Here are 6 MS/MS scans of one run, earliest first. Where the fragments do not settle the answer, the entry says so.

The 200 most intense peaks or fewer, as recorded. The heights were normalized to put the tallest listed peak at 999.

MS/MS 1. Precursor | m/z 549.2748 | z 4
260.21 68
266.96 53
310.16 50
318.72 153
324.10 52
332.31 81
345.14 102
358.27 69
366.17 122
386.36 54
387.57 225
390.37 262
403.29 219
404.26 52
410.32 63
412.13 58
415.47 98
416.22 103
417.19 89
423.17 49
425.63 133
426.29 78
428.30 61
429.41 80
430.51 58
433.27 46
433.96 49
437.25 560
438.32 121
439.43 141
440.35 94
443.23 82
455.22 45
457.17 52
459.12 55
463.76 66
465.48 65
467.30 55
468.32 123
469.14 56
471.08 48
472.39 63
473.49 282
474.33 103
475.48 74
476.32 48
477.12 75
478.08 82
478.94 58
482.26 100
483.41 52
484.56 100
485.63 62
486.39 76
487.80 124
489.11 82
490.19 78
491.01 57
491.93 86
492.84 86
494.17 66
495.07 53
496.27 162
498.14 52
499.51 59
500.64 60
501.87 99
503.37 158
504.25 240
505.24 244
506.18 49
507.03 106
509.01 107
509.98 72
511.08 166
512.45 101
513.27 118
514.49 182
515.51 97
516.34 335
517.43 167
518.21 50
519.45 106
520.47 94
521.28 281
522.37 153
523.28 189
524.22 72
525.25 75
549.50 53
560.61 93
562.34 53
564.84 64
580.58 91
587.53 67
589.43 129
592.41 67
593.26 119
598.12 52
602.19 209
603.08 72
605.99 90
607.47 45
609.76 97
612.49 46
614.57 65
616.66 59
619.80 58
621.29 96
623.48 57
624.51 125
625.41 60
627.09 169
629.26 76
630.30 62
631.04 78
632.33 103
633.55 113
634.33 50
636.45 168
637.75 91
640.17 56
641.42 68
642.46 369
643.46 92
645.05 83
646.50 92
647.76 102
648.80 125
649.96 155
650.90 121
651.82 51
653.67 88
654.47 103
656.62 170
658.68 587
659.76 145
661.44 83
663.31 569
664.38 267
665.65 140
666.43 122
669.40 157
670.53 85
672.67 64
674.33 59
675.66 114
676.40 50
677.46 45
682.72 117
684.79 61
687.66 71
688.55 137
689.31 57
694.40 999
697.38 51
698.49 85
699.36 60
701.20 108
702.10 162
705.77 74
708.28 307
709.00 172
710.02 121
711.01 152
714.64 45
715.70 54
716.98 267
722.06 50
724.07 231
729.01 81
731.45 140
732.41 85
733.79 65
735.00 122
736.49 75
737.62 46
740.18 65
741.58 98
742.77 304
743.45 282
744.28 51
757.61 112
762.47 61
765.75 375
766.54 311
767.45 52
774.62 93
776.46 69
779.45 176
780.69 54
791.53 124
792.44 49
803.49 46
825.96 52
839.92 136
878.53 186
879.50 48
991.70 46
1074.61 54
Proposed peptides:
1. LGEHNIDVLEGN[Ammonia-loss]EQFINAAK [45%]
2. LGEHNIDVLEGNEQ[Ammonia-loss]FINAAK [25%]
Peak identities for the leading candidate: 390.37 b7 2+, 403.29 y4, 404.26 y4 M+1, 437.25 b4, 438.32 b4 M+1, 516.34 y5, 589.43 b11 2+, 658.68 y12 2+, 663.31 y6, 694.40 y19 3+, 708.28 y13 2+, 765.75 y14 2+, 779.45 b7, 791.53 y7, 792.44 y7 M+1, 839.92 b15 2+, 878.53 b8, 1074.61 y10

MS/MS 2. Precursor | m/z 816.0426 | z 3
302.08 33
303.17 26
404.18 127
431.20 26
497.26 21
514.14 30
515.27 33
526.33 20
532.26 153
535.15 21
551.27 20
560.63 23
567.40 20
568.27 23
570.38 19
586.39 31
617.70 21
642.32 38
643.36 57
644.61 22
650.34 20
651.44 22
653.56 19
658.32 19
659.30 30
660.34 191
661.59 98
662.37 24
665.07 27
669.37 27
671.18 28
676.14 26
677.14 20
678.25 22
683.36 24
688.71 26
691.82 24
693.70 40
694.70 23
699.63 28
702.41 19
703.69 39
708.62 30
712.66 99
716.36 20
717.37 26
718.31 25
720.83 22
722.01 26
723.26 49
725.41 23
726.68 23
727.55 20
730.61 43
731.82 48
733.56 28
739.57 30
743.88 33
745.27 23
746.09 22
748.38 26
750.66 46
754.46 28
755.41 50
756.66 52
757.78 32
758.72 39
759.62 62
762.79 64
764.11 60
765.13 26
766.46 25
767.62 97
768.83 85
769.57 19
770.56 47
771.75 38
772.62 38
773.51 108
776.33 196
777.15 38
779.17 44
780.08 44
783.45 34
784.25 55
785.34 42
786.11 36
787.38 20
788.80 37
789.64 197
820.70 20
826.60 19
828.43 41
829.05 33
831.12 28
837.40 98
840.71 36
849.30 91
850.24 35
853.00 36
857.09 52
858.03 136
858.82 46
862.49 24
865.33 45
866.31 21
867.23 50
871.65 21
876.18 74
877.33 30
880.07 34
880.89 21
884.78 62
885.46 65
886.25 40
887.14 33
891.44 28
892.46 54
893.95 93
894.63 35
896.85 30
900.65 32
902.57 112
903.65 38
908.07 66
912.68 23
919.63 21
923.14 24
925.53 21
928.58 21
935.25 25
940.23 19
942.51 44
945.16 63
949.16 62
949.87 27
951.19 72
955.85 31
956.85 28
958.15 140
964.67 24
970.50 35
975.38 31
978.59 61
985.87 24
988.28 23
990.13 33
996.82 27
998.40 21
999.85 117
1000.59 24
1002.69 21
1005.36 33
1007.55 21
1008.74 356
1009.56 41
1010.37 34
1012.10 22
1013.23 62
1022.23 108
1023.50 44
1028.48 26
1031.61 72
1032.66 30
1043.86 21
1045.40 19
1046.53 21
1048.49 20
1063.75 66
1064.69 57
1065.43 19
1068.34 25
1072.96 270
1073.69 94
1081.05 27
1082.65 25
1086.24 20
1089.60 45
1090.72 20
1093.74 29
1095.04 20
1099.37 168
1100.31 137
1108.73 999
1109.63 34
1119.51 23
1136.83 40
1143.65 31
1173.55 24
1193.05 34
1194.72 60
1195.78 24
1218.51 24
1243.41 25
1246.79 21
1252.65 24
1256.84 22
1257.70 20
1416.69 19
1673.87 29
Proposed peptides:
1. TEAES[Formyl]WYQTKYEELQQTAGR [90%]
Molecular formula: C106H156N28O39
Peak identities: 302.08 b3, 404.18 y4, 431.20 b4, 532.26 y5, 660.34 y6, 712.66 y12 2+, 767.62 y13-H2O 2+, 773.51 y7, 776.33 y13 2+, 837.40 b13 2+, 858.03 y14 2+, 893.95 b14 2+, 902.57 y8, 903.65 y8 M+1, 958.15 b15 2+, 1008.74 y16 2+, 1022.23 b16 2+, 1023.50 b8, 1031.61 y9, 1032.66 y9 M+1, 1072.96 y17 2+ or b17 2+, 1108.73 y18 2+

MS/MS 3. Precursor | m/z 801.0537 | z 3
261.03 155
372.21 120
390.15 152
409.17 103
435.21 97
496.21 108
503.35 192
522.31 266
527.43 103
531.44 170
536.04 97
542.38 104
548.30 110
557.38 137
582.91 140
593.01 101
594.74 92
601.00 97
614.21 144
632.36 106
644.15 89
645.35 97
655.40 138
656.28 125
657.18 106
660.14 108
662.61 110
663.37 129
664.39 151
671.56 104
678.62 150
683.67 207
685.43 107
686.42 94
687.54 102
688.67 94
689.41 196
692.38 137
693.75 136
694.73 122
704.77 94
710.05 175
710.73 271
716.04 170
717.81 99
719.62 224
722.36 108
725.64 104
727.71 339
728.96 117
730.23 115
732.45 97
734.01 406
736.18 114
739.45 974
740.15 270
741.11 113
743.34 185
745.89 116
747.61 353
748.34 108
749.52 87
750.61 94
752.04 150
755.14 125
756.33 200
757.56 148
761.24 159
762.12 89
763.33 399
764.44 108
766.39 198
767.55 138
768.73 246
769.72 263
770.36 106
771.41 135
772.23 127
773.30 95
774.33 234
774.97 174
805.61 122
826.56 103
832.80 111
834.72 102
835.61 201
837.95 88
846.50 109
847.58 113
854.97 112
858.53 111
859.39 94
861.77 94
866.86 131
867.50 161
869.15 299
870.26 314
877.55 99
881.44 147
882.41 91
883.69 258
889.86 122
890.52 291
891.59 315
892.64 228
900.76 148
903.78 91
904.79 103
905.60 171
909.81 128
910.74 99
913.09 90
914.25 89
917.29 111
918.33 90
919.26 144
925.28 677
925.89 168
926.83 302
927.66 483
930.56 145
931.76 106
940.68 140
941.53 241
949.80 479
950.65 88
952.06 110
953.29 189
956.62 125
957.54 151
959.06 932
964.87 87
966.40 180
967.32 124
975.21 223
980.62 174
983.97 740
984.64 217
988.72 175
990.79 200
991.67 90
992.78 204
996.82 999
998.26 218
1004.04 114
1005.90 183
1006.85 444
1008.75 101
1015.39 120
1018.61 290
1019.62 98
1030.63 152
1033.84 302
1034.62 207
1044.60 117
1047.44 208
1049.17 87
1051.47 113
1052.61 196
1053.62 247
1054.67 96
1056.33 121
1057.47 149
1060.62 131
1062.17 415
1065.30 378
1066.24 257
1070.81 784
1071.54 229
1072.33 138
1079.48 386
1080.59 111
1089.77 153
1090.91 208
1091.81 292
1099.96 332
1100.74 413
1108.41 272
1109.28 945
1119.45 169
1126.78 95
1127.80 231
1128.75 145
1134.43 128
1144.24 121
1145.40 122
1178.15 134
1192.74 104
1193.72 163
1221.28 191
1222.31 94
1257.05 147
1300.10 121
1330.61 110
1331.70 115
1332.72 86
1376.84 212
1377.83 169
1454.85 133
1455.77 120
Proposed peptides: no peptide assigned

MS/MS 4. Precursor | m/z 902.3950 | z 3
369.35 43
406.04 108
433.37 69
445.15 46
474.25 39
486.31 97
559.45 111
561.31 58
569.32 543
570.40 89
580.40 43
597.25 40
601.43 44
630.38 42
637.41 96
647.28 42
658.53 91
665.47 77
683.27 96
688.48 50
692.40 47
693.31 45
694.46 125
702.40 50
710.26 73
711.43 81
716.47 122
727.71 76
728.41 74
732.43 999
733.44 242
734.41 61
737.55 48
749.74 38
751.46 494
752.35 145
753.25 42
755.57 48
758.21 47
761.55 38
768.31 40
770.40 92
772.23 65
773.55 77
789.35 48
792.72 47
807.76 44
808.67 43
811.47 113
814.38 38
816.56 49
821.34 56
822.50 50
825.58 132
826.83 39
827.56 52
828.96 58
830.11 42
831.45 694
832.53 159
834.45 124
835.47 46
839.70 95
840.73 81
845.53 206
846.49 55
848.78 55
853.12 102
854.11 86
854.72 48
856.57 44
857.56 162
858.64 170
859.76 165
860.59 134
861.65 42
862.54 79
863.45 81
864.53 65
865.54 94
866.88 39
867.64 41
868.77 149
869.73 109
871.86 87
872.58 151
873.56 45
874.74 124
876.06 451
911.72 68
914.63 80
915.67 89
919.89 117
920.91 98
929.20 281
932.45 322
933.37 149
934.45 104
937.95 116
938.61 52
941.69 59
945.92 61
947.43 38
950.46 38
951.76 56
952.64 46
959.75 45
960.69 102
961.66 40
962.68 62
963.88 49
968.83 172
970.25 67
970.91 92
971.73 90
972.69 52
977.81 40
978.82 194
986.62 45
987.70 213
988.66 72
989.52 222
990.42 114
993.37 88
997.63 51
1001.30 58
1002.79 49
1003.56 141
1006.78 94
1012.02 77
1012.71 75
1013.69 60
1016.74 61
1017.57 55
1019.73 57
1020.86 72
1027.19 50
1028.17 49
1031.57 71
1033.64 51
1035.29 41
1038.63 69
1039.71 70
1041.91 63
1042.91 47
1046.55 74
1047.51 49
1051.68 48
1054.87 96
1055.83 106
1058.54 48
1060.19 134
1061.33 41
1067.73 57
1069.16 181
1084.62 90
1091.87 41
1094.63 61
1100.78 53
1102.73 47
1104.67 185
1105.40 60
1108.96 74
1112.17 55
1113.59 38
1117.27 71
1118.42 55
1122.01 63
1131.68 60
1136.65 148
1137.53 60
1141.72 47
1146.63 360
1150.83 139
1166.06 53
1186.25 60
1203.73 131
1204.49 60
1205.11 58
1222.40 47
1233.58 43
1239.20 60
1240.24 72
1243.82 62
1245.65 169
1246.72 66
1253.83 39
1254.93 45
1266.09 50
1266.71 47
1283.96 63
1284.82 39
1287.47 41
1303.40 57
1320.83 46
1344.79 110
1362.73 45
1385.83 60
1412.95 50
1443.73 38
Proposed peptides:
1. SSSTAYMELNSLTSEDSAVYYC[Carbamidomethyl]AR [90%]
Molecular formula: C113H173N29O44S2
Peak identities: 569.32 y4, 570.40 y4 M+1, 597.25 b6, 711.43 y12 2+, 728.41 b7, 732.43 y5, 733.44 y5 M+1, 811.47 y14 2+, 831.45 y6, 832.53 y6 M+1, 857.56 b8, 868.77 y15 2+, 937.95 b18 2+, 987.70 b19 2+, 989.52 y8, 990.42 y8 M+1, 1060.19 b20-H2O 2+, 1069.16 b20 2+, 1084.62 b10, 1104.67 y9, 1136.65 y19 2+, 1150.83 b21 2+, 1233.58 y10

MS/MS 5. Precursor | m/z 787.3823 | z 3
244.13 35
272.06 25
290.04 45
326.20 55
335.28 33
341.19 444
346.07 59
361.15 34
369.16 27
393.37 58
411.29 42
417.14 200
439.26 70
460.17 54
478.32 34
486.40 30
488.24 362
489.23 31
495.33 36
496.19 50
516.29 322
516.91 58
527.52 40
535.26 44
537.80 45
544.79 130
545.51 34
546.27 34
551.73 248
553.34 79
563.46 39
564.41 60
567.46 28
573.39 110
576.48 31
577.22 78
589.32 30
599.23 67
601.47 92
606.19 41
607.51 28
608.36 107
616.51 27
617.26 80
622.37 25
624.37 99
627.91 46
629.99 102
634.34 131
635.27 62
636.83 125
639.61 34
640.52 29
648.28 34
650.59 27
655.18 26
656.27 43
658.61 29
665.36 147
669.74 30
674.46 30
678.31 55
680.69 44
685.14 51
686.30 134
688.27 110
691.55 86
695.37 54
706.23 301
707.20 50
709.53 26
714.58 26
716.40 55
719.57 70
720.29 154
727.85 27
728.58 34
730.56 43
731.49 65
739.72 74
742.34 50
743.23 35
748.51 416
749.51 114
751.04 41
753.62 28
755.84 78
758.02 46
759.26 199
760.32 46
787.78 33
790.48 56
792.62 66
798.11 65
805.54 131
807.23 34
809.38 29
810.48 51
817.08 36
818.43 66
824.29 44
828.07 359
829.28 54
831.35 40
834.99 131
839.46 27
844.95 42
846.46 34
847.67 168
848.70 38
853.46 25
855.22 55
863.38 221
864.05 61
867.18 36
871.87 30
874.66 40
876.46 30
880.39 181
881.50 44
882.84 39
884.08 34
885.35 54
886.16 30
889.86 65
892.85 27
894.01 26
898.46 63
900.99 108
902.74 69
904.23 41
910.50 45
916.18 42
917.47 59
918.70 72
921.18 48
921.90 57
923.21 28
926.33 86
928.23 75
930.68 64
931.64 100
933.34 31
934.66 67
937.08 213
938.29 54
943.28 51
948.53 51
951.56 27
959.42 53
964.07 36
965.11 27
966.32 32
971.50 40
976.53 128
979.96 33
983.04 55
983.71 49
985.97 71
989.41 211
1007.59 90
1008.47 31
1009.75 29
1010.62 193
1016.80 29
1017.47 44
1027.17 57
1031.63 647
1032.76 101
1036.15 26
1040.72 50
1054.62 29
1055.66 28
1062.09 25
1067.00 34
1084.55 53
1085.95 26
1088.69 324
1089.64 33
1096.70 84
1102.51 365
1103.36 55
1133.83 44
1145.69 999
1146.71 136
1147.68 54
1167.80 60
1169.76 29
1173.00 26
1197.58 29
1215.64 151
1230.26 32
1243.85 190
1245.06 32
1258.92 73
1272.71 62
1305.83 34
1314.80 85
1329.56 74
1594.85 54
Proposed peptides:
1. EC[Trioxidation]PPC[Carbamidomethyl]AAPDLLGGPSVFIFPPK [85%]
Molecular formula: C107H162N24O32S2
Peak identities: 244.13 y2, 341.19 y3, 488.24 y4, 489.23 y4 M+1, 516.29 y9 2+, 544.79 y10 2+, 551.73 b10 2+, 573.39 y11 2+, 601.47 y5, 608.36 b11 2+, 617.26 b5-H2O, 629.99 y12 2+, 636.83 b12 2+, 665.36 b13 2+, 686.30 y13 2+, 688.27 b6-H2O, 706.23 b6, 707.20 b6 M+1, 748.51 y6, 749.51 y6 M+1, 759.26 b7-H2O, 760.32 b7-H2O M+1, 828.07 y16 2+, 847.67 y7, 848.70 y7 M+1, 863.38 y17 2+, 880.39 b17 2+, 937.08 b18 2+, 989.41 b9, 1010.62 b19 2+, 1031.63 y9, 1032.76 y9 M+1, 1088.69 y10, 1089.64 y10 M+1, 1102.51 b10, 1103.36 b10 M+1, 1145.69 y11, 1146.71 y11 M+1, 1215.64 b11, 1329.56 b13

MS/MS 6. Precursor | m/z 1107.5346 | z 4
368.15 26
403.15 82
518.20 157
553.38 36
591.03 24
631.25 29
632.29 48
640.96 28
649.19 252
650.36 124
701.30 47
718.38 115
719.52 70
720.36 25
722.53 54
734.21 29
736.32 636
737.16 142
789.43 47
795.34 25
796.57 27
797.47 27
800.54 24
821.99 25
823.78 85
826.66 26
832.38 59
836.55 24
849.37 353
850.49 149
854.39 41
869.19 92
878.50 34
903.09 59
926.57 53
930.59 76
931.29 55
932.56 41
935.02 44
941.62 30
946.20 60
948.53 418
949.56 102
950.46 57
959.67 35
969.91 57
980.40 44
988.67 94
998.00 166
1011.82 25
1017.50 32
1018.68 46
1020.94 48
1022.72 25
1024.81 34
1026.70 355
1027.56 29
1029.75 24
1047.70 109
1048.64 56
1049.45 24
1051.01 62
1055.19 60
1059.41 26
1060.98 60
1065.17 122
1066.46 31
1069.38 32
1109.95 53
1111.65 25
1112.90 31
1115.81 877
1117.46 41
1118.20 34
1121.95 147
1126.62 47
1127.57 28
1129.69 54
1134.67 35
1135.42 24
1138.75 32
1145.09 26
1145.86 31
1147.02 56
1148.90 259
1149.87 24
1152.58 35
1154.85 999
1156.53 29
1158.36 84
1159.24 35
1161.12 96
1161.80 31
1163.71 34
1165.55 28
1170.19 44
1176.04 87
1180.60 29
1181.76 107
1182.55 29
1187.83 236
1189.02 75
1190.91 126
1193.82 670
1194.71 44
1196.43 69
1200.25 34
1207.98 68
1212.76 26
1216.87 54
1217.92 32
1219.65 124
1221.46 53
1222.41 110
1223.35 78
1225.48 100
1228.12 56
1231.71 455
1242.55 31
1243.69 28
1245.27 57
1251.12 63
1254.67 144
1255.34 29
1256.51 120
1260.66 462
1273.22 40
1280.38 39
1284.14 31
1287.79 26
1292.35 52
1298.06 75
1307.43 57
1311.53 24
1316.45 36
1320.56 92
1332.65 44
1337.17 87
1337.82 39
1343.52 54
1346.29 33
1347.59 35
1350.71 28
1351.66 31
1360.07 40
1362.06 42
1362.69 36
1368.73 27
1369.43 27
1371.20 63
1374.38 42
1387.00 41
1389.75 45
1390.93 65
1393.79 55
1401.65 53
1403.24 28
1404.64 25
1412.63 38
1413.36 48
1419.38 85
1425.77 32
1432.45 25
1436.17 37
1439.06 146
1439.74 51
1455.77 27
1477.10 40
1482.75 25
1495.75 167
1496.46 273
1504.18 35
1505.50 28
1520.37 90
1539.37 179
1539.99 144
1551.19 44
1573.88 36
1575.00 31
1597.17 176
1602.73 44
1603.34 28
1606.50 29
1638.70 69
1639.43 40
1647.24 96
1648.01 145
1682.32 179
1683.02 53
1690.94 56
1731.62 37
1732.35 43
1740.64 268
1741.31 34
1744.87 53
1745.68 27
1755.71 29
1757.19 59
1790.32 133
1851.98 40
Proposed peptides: unassigned

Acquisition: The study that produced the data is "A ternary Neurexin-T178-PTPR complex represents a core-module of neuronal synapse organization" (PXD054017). The study's record names Mus musculus and Rattus norvegicus. The sample: material: brain membrane fraction; genotype: HA-CBLN1 knock-in; treatment: affinity purification with anti-HA-CBLN1; method: Orbitrap Elite, CID top10. The proteins underwent trypsin digestion. Fragment tolerance: 0.5 m/z.